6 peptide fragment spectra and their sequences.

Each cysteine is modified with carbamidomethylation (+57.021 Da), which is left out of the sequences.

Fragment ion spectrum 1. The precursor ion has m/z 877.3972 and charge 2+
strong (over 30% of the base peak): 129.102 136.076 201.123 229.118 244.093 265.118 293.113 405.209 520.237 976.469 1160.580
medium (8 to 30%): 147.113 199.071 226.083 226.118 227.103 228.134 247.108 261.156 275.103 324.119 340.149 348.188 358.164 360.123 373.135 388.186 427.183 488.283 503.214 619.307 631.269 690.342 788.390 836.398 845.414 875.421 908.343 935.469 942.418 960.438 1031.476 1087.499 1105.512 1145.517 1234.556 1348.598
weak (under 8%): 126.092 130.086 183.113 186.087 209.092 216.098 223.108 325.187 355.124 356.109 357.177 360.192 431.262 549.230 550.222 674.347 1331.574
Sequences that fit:
1. EYINEETGQAVDGSNK [secure]
Modified residues: none | Monoisotopic mass: 1752.7802 Da | Error: -0.2 ppm | Matched intensity: 61% | Bonds covered: 13 of 15
What each peak is:
y1-18	129.102
y1-17	130.086
imm Y	136.076
y1	147.113
int. GQ	186.087
int. NE-28	216.098
int. NE-18	226.083
int. IN	228.134
int. NE	244.093
y2	261.156
a2	265.118
b2-18	275.103
b2	293.113
y3	348.188
int. NEE-18	355.124
int. INE	357.177
int. NEE	373.135
b3-18	388.186
y4	405.209
b4-17	503.214
b4	520.237
y6	619.307
b5-18	631.269
y7	690.342
y9	875.421
y10	976.469
y11-18	1087.499
y11	1105.512
b11	1234.556
b12-18	1331.574
y13	1348.598

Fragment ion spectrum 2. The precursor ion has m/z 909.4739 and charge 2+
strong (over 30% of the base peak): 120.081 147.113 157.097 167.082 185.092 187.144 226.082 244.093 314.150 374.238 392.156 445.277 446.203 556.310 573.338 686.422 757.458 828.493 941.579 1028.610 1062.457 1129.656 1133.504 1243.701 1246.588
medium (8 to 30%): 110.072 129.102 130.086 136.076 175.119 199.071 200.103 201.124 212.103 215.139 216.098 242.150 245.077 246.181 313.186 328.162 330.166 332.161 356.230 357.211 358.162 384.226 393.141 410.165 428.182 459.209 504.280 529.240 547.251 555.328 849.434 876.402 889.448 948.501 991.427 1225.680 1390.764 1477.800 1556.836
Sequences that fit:
1. ENPSFNTSLAAIQAQVK [secure]
Modified residues: none | Monoisotopic mass: 1816.9319 Da | Error: +0.7 ppm | Matched intensity: 71% | Bonds covered: 15 of 16
What each peak is:
imm F	120.081
y1-18	129.102
y1-17	130.086
y1	147.113
int. PS-28	157.097
int. PS-18	167.082
int. PS	185.092
int. QA	200.103
int. SL	201.124
int. NP	212.103
a2	216.098
b2-18	226.082
int. IQ	242.150
b2	244.093
y2	246.181
int. AIQ	313.186
int. PSF-18	314.150
int. QAQ	328.162
int. PSF	332.161
y3-18	356.230
y3-17	357.211
y3	374.238
int. AAIQ	384.226
b4-18	410.165
b4	428.182
y4	445.277
int. NPSF	446.203
int. PSFNT	547.251
y5-17	556.310
y5	573.338
y6	686.422
y7	757.458
y8	828.493
y9	941.579
y10	1028.610
y11	1129.656
y12-18	1225.680
y12	1243.701
y13	1390.764
y14	1477.800
y15-18	1556.836

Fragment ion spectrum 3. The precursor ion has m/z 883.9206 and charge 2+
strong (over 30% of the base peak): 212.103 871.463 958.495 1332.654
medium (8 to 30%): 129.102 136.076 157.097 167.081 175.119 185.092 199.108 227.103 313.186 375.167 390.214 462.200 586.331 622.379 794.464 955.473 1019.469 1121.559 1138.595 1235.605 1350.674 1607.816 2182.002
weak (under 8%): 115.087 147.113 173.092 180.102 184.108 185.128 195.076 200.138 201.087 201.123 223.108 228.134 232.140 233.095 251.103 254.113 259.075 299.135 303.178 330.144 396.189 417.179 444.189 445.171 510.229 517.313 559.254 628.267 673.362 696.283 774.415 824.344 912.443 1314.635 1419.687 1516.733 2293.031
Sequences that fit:
1. YSPSPNYSPTSPSVAGR [secure]
Modified residues: none | Monoisotopic mass: 1765.8271 Da | Error: -0.3 ppm | Matched intensity: 67% | Bonds covered: 13 of 16 | Protein's organism: Spodoptera frugiperda
What each peak is:
imm Y	136.076
int. SP-28	157.097
int. SP-18	167.081
y1	175.119
int. PN-28	184.108
int. SP	185.092
int. PT	199.108
int. PN	212.103
a2	223.108
int. VAG	228.134
y2	232.140
b2-18	233.095
b2	251.103
int. SPN	299.135
y3	303.178
b3-18	330.144
int. PNY	375.167
int. PSPN	396.189
b4-18	417.179
int. SPNY	462.200
int. PSPNY	559.254
y6	586.331
b6-18	628.267
y7	673.362
y8	774.415
y9	871.463
y10	958.495
y11	1121.559
y12	1235.605
y13-18	1314.635
y13	1332.654
y14	1419.687
y15	1516.733

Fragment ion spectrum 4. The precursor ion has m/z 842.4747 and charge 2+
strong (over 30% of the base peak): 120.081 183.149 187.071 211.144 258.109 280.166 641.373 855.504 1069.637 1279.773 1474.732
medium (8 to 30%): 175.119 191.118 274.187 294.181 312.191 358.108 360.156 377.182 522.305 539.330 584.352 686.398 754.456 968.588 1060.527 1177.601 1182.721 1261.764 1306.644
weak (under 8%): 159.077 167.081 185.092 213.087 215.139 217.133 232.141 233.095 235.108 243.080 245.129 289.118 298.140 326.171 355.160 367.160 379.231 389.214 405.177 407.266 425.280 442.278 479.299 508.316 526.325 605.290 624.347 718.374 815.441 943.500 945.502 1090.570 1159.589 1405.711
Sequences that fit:
1. GEAFPLTLTLGPGAALR [secure]
Modified residues: none | Monoisotopic mass: 1682.9356 Da | Error: -0.4 ppm | Matched intensity: 67% | Bonds covered: 11 of 16
What each peak is:
imm F	120.081
a2	159.077
y1	175.119
int. PL-28	183.149
b2	187.071
int. PL	211.144
int. LT	215.139
int. FP-28	217.133
int. FP	245.129
b3	258.109
int. PLT-18	294.181
int. PLT	312.191
a4	377.182
b4	405.177
int. PLTLT	526.325
y6	584.352
y7-17	624.347
y7	641.373
y8	754.456
y9	855.504
y10	968.588
y11	1069.637
y12	1182.721
y13-18	1261.764
y13	1279.773

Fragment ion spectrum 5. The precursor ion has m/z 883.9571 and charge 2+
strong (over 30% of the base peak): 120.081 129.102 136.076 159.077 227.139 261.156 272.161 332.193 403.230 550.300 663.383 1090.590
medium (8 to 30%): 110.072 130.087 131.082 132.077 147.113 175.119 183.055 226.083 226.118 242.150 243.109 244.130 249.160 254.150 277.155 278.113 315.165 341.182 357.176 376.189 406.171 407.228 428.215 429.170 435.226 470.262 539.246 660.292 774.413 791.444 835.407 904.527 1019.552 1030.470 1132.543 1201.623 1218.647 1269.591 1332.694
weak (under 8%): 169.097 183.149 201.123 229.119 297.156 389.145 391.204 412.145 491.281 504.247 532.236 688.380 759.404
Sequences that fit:
1. SALYNQADLQLFAANK [secure]
Modified residues: none | Monoisotopic mass: 1765.8999 Da | Error: -0.1 ppm | Matched intensity: 80% | Bonds covered: 14 of 15 | Protein's organism: Spodoptera frugiperda
What each peak is:
imm F	120.081
y1-18	129.102
y1-17	130.087
a2	131.082
imm Y	136.076
y1	147.113
b2	159.077
int. DL-28	201.123
int. DL	229.119
int. LQ	242.150
int. NQ	243.109
y2-17	244.130
int. LY-28	249.160
b3-18	254.150
y2	261.156
b3	272.161
int. LY	277.155
int. YN	278.113
y3-17	315.165
y3	332.193
int. DLQ	357.176
y4	403.230
int. YNQ	406.171
a4	407.228
int. QADL	428.215
int. NQAD	429.170
b4	435.226
int. DLQL	470.262
b5-17	532.236
y5	550.300
y6	663.383
y7-17	774.413
y7	791.444
y8	904.527
y9	1019.552
y10	1090.590
y11-17	1201.623
y11	1218.647
y12	1332.694

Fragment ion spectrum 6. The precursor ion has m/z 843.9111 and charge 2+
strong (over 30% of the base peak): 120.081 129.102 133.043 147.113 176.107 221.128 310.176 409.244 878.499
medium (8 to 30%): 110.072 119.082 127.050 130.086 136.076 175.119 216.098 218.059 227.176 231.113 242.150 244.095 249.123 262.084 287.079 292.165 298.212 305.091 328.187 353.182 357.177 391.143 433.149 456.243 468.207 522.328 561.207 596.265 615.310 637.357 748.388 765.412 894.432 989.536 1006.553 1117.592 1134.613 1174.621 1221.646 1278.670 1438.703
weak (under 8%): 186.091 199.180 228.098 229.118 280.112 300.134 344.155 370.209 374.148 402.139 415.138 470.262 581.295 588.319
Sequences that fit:
1. FTCGSQQLQDLVYK [secure]
Modified residues: only the fixed ones | Monoisotopic mass: 1685.8083 Da | Error: -0.4 ppm | Matched intensity: 78% | Bonds covered: 12 of 13 | Protein's organism: Spodoptera frugiperda
What each peak is:
imm F	120.081
y1-18	129.102
y1-17	130.086
imm C(cam)	133.043
imm Y	136.076
y1	147.113
int. SQ	216.098
int. CG	218.059
a2	221.128
int. DL	229.118
b2-18	231.113
int. QL	242.150
int. QD	244.095
b2	249.123
int. TC	262.084
int. CGS-18	287.079
y2-18	292.165
int. CGS	305.091
y2	310.176
int. DLV	328.187
int. SQQ	344.155
int. LQD	357.177
int. QQL	370.209
b3-18	391.143
y3	409.244
int. CGSQ	433.149
int. QDLV	456.243
int. LQDL	470.262
y4	522.328
y5	637.357
y6-17	748.388
y6	765.412
y7	878.499
y8-17	989.536
y8	1006.553
y9-17	1117.592
y9	1134.613
y10	1221.646
y11	1278.670
y12	1438.703

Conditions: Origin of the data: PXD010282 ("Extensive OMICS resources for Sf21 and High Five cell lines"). Species listed for the study: Spodoptera frugiperda and Trichoplusia ni. Peptides were generated by digestion with trypsin. These are deconvoluted peaks, so an ion of higher charge, the precursor included, can appear at its 1+ m/z.